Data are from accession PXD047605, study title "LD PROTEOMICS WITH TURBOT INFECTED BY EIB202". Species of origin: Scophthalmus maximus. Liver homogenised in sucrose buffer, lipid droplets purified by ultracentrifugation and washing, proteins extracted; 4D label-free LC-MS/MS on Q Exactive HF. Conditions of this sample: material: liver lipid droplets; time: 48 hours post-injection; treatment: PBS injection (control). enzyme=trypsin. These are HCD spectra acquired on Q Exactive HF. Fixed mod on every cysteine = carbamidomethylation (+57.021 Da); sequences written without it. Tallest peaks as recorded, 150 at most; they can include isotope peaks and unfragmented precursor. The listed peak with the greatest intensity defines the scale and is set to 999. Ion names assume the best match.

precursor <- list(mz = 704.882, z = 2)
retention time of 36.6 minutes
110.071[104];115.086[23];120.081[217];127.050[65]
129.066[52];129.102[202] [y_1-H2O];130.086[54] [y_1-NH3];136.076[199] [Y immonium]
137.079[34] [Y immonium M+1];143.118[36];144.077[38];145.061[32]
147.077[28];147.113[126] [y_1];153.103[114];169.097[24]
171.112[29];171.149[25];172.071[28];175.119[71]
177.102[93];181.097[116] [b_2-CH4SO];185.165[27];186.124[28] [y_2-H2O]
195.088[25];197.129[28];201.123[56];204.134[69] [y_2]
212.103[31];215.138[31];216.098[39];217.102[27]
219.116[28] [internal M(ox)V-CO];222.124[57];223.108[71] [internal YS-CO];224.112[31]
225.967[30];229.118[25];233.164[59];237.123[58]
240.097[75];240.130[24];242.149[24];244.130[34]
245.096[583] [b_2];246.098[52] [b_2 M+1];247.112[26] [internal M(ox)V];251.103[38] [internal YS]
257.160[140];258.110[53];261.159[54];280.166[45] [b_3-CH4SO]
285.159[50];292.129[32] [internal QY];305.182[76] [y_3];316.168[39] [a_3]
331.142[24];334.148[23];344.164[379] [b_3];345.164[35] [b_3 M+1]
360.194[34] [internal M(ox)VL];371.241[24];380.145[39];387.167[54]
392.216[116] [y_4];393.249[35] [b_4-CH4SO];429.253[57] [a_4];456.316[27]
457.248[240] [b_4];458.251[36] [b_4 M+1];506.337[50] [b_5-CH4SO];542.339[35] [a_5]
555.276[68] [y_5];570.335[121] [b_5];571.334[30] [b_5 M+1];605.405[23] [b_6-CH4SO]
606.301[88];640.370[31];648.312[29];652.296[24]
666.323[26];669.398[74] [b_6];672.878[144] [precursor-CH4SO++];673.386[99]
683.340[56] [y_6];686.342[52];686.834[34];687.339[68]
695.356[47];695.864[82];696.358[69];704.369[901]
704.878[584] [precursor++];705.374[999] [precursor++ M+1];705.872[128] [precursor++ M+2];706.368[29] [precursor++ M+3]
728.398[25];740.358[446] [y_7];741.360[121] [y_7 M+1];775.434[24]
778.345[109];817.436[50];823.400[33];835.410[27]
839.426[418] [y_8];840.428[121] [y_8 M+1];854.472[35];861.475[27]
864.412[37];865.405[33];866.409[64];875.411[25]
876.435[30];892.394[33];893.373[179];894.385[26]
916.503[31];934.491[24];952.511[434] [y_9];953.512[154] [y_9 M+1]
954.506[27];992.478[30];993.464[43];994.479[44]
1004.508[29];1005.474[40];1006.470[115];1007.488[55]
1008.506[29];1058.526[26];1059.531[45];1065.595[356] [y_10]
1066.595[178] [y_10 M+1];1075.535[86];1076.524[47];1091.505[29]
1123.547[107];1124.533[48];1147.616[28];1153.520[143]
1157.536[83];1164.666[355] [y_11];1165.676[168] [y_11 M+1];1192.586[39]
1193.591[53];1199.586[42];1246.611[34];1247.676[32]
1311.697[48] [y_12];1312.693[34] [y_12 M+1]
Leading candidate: PM(ox)VLLVGQYSTGK
Conf.: fairly high
Alternative assignments: none in contention
Calculated monoisotopic mass: 1407.7432 Da; Intensity explained: 58%; Bond coverage: 12 of 12; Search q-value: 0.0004; Precursor neutral mass: 1407.749 Da; Stretches of unproven order: none